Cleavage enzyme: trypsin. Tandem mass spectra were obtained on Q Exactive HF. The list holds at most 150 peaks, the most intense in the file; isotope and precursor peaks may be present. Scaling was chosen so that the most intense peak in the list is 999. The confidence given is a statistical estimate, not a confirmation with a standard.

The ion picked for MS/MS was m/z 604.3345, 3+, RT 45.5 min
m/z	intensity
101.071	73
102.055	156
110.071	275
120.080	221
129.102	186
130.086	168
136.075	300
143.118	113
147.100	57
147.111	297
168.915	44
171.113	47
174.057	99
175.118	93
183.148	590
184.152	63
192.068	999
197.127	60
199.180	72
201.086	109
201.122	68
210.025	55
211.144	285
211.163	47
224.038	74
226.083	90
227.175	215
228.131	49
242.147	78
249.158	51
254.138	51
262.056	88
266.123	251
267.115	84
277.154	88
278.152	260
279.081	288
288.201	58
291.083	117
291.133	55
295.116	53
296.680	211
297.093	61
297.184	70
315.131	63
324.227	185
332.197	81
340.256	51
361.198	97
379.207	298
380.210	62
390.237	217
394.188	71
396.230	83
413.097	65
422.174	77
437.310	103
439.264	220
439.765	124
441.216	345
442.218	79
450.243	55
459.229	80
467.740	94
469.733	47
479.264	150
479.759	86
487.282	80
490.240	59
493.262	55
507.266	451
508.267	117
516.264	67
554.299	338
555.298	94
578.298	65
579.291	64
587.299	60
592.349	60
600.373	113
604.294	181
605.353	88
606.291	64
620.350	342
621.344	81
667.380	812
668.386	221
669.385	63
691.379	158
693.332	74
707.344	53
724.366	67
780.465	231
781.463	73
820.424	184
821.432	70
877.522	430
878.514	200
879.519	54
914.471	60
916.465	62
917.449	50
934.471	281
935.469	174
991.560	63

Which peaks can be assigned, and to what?
y1+: 147.111
y2+: 278.152
y3+: 441.216
y4+: 554.299
y5+: 667.380
y6+: 780.465
y7+: 877.522
y7++: 439.264
y8+: 991.560
b2+: 242.147
b3+: 379.207
b4+: 507.266
b4++: 254.138
b5+: 620.350
b6+: 691.379
b7+: 820.424
b8+: 934.471
b8++: 467.740
b9++: 516.264
y1-H2O+: 129.102
y1-NH3+: 130.086
b3-H2O+: 361.198
b4-NH3+: 490.240
b8-H2O+: 916.465
b8-NH3+: 917.449
b8-NH3++: 459.229
internal PI-CO: 183.148
internal IL-CO: 199.180
internal AE: 201.086
internal PI: 211.144
internal IL: 227.175
internal LY-CO: 249.158
internal QH: 266.123
internal LY: 277.154
internal AEN: 315.131
internal PIL: 324.227
internal ILL: 340.256
internal LLY: 390.237
internal PILL: 437.310
internal HQIA: 450.243
internal PILLY: 600.373
imm(Q): 101.071
imm(E): 102.055
imm(H): 110.071
imm(Y): 136.075
internal PI-CO M+1: 184.152
b3+ M+1: 380.210
y7++ M+1: 439.765
y3+ M+1: 442.218
b4+ M+1: 508.267
y4+ M+1: 555.298
y5+ M+1: 668.386
y5+ M+2: 669.385
y6+ M+1: 781.463
b7+ M+1: 821.432
b8+ M+1: 935.469

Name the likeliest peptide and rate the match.
IQHQIAENPILLYMK (99%)

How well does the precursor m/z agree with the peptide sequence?
Calculation gives m/z 604.3343, hence an error of +0.3 ppm.